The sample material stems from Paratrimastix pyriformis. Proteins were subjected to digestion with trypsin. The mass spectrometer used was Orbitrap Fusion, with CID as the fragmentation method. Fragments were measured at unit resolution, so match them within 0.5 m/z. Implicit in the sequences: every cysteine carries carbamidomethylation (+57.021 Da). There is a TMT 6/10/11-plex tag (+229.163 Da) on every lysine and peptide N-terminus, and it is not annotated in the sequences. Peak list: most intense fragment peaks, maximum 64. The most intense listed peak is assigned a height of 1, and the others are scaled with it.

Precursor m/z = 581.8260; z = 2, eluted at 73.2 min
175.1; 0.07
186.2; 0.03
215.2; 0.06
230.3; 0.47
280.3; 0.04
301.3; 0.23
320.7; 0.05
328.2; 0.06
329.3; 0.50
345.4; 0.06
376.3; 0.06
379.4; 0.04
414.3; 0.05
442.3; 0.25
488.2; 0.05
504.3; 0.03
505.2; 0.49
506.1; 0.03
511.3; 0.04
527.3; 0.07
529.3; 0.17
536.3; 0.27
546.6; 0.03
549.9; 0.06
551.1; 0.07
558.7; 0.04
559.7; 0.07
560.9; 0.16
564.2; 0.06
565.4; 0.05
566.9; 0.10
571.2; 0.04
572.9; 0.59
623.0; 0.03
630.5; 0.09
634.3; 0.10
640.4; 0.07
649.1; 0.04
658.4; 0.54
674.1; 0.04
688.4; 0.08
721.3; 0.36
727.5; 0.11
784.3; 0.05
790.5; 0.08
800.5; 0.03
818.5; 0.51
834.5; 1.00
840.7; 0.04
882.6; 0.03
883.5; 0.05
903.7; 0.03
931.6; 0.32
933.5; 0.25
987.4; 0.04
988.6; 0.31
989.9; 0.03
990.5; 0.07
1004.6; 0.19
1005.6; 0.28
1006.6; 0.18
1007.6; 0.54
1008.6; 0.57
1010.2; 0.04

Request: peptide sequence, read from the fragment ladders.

The uncharged mass of the precursor at m/z 581.8260 (2+) is 1161.637 Da.

We read the y series from the C-terminus, starting from water plus a proton (19.018):
y1 175.1: +156.1 = R
y3 345.4: +170.3 = maybe A + V, or G + L/I; order not shown
y4 505.2: +159.8 = C(+57.02)
y5 634.3: +129.1 = E
y6 721.3: +87.0 = S
y7 834.5: +113.2 = L/I
Intact peptide (MH+) less the final y ion: 328.1 = V with the terminal +229.16

The b-ion series, read from the N-terminus, with a start of 1.007 (one proton):
b1 329.3: +328.3 = V with the terminal +229.16
b2 442.3: +113.0 = L/I
b3 529.3: +87.0 = S
b4 658.4: +129.1 = E
b5 818.5: +160.1 = C(+57.02)
b6 931.6: +113.1 = L/I
b7 988.6: +57.0 = G
Last b ion to whole peptide (MH+, less water): 156.0 = R

VLSECIGR matches; calculated mass 1161.638 Da. Note that the steps do not separate L from I.

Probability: 99%
Explained peaks: y7 at 834.5 | precursor-H2O 2+ at 572.9 | b4 at 658.4 | b5 at 818.5 | b1 at 329.3 | y4 at 505.2 | y6 at 721.3 | b6 at 931.6 | b7 at 988.6 | b2 at 442.3 | a1 at 301.3 | b3 at 529.3 | y5 at 634.3 | b4-H2O at 640.4 | y1 at 175.1 | y3-NH3 at 328.2 | y3 at 345.4 | a2 at 414.3 | y4-NH3 at 488.2 | b3-H2O at 511.3 | y4 13C at 506.1 | b5-H2O at 800.5